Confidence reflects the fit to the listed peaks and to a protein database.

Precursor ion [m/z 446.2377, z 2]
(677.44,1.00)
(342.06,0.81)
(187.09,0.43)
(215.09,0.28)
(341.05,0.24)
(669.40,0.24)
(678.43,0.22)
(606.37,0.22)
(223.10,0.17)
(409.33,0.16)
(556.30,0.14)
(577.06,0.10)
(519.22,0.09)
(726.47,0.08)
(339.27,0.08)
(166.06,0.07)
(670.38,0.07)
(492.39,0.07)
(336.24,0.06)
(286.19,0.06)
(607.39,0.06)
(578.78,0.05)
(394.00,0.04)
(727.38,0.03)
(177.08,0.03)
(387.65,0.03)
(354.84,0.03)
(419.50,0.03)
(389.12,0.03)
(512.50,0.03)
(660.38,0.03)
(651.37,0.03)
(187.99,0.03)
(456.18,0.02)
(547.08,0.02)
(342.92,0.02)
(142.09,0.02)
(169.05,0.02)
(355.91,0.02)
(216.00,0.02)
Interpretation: DVANRIGF (confidence 0.99)
Chemical formula: C39H62N12O12; Calculated monoisotopic mass: 890.4610 Da; Error: -0.2 ppm; Matched intensity: 64%; Bond coverage: 6 of 7; Observed mass: 890.461 Da; Termini: one end was not made by the enzyme; Stretches of unproven order: D1-V2
Ions assigned:
166.06  y1
187.09  a2
215.09  b2
223.10  y2
286.19  b3
336.24  y3
339.27  y6^2
492.39  y4
556.30  b5
606.37  y5
607.39  y5 M+1
651.37  b6-H2O
660.38  y6-NH3
669.40  b6
670.38  b6 M+1
677.44  y6
678.43  y6 M+1
726.47  b7
727.38  b7 M+1

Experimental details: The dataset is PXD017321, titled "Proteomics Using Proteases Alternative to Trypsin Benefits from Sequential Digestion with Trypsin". The sample analysed here came from Schizosaccharomyces pombe OY26. Recorded for this sample: strain: oy26; material: whole cell lysate; extract: in-gel digest with AspN. Protease used: Asp-N. Mass spectrometer: LTQ Orbitrap Elite. Fragmentation method: CID. Low-resolution MS/MS; allow 0.5 m/z on fragment masses.